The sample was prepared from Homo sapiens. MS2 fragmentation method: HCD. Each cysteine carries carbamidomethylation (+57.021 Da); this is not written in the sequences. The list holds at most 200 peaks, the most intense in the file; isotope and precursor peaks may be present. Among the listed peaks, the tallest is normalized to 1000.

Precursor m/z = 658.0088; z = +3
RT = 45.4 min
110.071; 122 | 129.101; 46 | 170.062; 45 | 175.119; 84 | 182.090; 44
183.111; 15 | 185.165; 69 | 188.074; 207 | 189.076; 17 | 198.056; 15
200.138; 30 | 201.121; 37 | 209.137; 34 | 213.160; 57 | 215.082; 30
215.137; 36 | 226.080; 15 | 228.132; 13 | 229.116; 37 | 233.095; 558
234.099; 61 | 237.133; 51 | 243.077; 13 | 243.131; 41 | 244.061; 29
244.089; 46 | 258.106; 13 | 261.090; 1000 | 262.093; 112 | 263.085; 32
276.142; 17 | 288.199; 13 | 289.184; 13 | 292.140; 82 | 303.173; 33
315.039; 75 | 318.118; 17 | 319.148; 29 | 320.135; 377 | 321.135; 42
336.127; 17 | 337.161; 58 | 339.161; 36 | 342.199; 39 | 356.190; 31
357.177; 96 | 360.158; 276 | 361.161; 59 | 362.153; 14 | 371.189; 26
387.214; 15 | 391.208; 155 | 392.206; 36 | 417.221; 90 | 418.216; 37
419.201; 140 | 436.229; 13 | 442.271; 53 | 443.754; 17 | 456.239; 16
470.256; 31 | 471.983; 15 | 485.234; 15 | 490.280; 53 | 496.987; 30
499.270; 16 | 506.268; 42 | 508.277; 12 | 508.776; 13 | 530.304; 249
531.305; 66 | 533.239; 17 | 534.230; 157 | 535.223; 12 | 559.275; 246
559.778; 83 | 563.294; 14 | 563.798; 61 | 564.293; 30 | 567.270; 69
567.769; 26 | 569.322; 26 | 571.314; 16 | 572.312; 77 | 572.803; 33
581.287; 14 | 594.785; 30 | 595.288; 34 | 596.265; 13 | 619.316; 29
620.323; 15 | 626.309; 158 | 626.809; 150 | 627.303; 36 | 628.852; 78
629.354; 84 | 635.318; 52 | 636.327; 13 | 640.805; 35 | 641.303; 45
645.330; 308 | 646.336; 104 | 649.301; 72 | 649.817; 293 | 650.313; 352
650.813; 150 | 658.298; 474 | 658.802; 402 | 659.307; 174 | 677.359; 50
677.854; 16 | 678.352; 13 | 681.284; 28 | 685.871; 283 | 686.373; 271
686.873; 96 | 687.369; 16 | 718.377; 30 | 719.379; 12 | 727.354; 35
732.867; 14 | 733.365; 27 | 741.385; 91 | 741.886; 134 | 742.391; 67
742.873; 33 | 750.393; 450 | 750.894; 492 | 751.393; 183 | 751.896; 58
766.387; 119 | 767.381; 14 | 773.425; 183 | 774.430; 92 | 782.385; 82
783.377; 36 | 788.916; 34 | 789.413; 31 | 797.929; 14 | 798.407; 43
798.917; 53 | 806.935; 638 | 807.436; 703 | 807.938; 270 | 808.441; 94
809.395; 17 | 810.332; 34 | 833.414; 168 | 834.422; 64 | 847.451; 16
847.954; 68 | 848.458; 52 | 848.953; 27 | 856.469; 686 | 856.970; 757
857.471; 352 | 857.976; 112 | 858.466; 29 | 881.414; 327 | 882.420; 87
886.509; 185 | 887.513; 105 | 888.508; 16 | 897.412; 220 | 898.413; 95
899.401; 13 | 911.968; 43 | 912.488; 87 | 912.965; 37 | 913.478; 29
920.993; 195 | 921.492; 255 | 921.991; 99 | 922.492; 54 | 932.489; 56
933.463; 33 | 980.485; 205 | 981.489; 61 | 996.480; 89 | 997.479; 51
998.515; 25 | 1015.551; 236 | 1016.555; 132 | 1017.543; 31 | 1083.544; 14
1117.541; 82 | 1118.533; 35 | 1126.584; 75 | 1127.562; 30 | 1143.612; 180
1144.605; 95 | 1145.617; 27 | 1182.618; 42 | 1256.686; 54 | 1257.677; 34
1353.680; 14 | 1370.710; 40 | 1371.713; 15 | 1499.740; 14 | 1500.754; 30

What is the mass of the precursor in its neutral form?
1971.005 Da, i.e. (m/z − 1.00728) × 3.

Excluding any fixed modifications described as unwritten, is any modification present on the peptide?
Modifications to report: none.

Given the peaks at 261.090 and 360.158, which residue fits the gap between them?
Observed difference: 99.068. Matching residue: valine (V). Residue mass: 99.068.

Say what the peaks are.
175.119 -> y1; 185.165 -> int VL-28; 200.138 -> int NL-28; 213.160 -> int VL; 215.137 -> int LE-28; 228.132 -> int NL; 233.095 -> a2; 234.099 -> a2 13C; 243.077 -> b2-18; 243.131 -> int LE; 258.106 -> int QE; 261.090 -> b2; 262.093 -> b2 13C; 342.199 -> int EVL; 356.190 -> int NLQ; 357.177 -> int LEN; 360.158 -> b3; 361.161 -> b3 13C; 371.189 -> int LQE; 387.214 -> y6^2; 417.221 -> y3; 443.754 -> y7^2; 485.234 -> int ENLQ; 499.270 -> y8-18^2; 508.277 -> y8^2; 508.776 -> y8^2 13C; 530.304 -> y4; 531.305 -> y4 13C; 563.798 -> y9-17^2; 571.314 -> y14^3; 572.312 -> y9^2; 628.852 -> y10^2; 629.354 -> y10^2 13C; 645.330 -> y5; 646.336 -> y5 13C; 677.359 -> y11-17^2; 685.871 -> y11^2; 686.373 -> y11^2 13C; 686.873 -> y11^2 13C2; 687.369 -> y11^2 13C3; 741.385 -> y12-18^2; 741.886 -> y12-17^2; 742.391 -> y12-17^2 13C; 750.393 -> y12^2; 750.894 -> y12^2 13C; 751.393 -> y12^2 13C2; 751.896 -> y12^2 13C3; 773.425 -> y6; 774.430 -> y6 13C; 797.929 -> y13-18^2; 806.935 -> y13^2; 807.436 -> y13^2 13C; 807.938 -> y13^2 13C2; 808.441 -> y13^2 13C3; 847.954 -> y14-17^2; 848.458 -> y14-17^2 13C; 848.953 -> y14-17^2 13C2; 856.469 -> y14^2; 856.970 -> y14^2 13C; 857.471 -> y14^2 13C2; 857.976 -> y14^2 13C3; 886.509 -> y7; 887.513 -> y7 13C; 920.993 -> y15^2; 921.492 -> y15^2 13C; 921.991 -> y15^2 13C2; 922.492 -> y15^2 13C3; 1015.551 -> y8; 1016.555 -> y8 13C; 1126.584 -> y9-17; 1143.612 -> y9; 1144.605 -> y9 13C; 1145.617 -> y9 13C2; 1256.686 -> y10

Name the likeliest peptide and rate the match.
{"MEVLENLQELKDLNQR": 0.99}